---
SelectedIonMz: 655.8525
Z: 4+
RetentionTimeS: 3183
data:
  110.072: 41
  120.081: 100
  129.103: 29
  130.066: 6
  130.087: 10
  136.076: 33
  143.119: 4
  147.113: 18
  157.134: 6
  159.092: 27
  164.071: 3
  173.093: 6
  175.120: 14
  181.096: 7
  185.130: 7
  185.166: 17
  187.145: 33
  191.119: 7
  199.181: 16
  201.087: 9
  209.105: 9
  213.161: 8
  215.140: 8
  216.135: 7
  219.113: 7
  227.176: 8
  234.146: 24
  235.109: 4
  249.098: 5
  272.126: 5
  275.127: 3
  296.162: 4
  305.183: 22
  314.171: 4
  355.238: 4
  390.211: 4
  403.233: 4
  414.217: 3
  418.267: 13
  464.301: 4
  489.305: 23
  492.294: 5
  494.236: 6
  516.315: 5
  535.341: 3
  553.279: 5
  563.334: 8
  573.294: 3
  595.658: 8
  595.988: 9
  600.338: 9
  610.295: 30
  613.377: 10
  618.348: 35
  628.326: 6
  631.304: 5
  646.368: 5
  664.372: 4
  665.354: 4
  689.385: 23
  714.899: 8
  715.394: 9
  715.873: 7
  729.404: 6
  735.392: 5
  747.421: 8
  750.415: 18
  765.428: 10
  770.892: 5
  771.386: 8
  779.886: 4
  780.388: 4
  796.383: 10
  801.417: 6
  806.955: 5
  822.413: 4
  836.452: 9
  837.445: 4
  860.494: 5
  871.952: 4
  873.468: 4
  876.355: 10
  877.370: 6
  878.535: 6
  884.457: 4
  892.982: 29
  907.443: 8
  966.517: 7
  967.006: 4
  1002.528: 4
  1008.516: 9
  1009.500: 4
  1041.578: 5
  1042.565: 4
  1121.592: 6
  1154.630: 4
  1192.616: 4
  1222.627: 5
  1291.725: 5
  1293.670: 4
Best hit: LLQHATTIYLHHAIGDFAEALASK
Certainty: secure, 99%
Formula: C120H186N32O34; Precursor mass error: -0.0 ppm; Cleavages seen: 20 of 23; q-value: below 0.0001; Residues the ladder does not order: L10-H11, G15-D16
What each peak is:
mz,ion
110.072,imm(H)
120.081,imm(F)
129.103,y1-H2O
130.087,y1-NH3
136.076,imm(Y)
147.113,y1
157.134,internal-AI-CO
173.093,internal-AT
185.130,internal-AI
187.145,internal-TI-CO
191.119,internal-FA-CO
199.181,a2
201.087,internal-AE
209.105,internal-HA
215.140,internal-TI
216.135,y2-H2O
219.113,internal-FA
227.176,b2
234.146,y2
272.126,internal-AEA
275.127,internal-HH
296.162,internal-EAL-H2O
305.183,y3
314.171,internal-EAL
355.238,b3
414.217,internal-YLH
418.267,y4
464.301,a4
489.305,y5
492.294,b4
535.341,a5
563.334,b5
595.658,b16+++
595.988,b16+++ 13C
600.338,y6-H2O
618.348,y6
646.368,b11++
664.372,b6
665.354,y13++
689.385,y7
714.899,b12++
747.421,b7-H2O
750.415,b13++
765.428,b7
806.955,b14++
836.452,y8
860.494,b8-H2O
871.952,y16++
884.457,b16-NH3++
892.982,b16++
966.517,b17++
1008.516,y10
1041.578,b9
1121.592,y11
1192.616,y12
1291.725,b11

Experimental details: Enzymatic digestion was performed using trypsin. Ion dissociation was performed by HCD.